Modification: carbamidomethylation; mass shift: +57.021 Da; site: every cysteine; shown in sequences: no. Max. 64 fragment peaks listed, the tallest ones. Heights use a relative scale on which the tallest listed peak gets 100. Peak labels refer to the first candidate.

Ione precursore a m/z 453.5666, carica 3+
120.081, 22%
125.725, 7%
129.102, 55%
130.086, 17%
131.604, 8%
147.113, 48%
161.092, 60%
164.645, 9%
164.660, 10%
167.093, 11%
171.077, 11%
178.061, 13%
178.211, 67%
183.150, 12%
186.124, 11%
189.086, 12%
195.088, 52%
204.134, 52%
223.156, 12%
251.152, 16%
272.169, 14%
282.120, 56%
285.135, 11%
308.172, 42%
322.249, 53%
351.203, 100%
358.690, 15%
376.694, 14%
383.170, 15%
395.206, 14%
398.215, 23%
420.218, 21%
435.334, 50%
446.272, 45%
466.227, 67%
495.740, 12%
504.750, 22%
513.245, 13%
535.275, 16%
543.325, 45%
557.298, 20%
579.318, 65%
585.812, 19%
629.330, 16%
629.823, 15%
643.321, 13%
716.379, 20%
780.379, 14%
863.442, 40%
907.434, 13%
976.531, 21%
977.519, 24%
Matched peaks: 120.081 -> imm(F), 129.102 -> y_1-H2O, 130.086 -> y_1-NH3, 147.113 -> y_1, 161.092 -> a_2, 167.093 -> internal GH-CO, 171.077 -> b_2-H2O, 186.124 -> y_2-H2O, 189.086 -> b_2, 195.088 -> internal GH, 204.134 -> y_2, 223.156 -> internal HL-CO, 251.152 -> internal HL, 282.120 -> internal SGH, 285.135 -> internal FH, 308.172 -> internal GHL, 351.203 -> y_3, 358.690 -> y_6^2+, 383.170 -> b_4, 395.206 -> internal SGHL, 466.227 -> y_4, 495.740 -> b_9-H2O^2+, 504.750 -> b_9^2+, 513.245 -> internal FHID, 535.275 -> internal HLFH, 557.298 -> y_9^2+, 579.318 -> y_5, 585.812 -> y_10^2+, 629.330 -> y_11^2+, 643.321 -> b_6, 716.379 -> y_6, 780.379 -> b_7, 863.442 -> y_7, 976.531 -> y_8
Putative peptide: TSGHLFHIDFGK (confidence 0.99)
Theoretical neutral mass: 1357.6779 Da
Intensity explained: 69%
Backbone bonds with an ion: 11 of 11
Residues the ladder does not order: none

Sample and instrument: Organisms in this study: Spodoptera frugiperda and Trichoplusia ni. The proteins had been digested by trypsin. These are deconvoluted peaks, so an ion of higher charge, the precursor included, can appear at its 1+ m/z.